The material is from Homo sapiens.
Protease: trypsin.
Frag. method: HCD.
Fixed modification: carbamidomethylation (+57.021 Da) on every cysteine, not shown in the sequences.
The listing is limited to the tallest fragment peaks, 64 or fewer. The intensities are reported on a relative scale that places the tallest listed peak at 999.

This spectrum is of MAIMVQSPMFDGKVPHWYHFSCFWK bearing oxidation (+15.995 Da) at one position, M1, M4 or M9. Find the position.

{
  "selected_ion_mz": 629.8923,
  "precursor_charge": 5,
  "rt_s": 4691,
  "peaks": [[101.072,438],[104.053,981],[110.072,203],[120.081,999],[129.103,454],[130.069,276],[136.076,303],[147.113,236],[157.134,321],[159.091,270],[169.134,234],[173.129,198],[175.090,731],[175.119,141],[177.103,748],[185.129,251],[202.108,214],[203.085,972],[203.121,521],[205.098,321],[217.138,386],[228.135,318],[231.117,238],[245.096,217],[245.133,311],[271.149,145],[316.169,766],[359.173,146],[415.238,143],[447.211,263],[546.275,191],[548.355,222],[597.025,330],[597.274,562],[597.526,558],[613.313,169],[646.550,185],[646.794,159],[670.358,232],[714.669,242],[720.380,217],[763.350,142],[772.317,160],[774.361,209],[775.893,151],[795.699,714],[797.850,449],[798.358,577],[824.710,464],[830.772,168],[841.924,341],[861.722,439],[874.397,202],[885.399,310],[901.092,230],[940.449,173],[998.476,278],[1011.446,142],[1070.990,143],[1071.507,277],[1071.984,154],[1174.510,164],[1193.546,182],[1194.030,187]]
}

What is seen for b(4) at 447.211, y(18)³⁺ at 795.699 and y(19)³⁺ at 824.710 fits M9 and does not fit M4. A fit to b(2) at 203.085, y(18)³⁺ at 795.699 and y(19)³⁺ at 824.710 is obtained with M9 and not with M1. MAIMVQSPM[Oxidation]FDGKVPHWYHFSCFWK, with M9 as the site.

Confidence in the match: 98%
Annotated peaks: Imm-Q 101.07; Imm-M 104.05; Imm-H 110.07; Imm-F 120.08; y(1)-H2O 129.10; Imm-Y 136.08; y(1) 147.11; Imm-W 159.09; a(2) 175.09; b(2) 203.09; b(3) 316.17; int. MVQ 359.17; int. AIMV 415.24; b(4) 447.21; b(5) 546.28; y(17)³⁺ 763.35; y(18)³⁺ 795.70; y(11)²⁺ 797.85; y(11)²⁺ 13C 798.36; y(19)³⁺ 824.71; y(6) 874.40; y(7) 1011.45; y(16)²⁺ 1070.99; y(8) 1174.51